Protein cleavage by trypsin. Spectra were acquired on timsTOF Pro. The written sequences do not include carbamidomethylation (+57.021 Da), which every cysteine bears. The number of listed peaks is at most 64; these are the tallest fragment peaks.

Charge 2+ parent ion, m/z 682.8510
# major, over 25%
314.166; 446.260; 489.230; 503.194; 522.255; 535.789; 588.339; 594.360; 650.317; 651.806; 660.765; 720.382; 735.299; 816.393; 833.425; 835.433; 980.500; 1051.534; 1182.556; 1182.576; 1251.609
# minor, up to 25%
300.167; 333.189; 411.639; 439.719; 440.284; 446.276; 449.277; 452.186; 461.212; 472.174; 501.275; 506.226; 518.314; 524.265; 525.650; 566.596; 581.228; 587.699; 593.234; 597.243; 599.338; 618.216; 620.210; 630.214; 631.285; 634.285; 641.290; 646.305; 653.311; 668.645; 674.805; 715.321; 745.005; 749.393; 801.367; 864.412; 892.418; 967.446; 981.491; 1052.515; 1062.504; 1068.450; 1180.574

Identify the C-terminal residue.
Lysine [K].

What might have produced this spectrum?
IAEAFNMAALWK [99%]

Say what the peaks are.
y2+ (333.189), y3+ (446.276), y5+ (588.339), y7+ (833.425), y8+ (980.500), y9+ (1051.534), y10+ (1180.574), y11+ (1251.609), b3+ (314.166), b6+ (646.305), y7-NH3+ (816.393)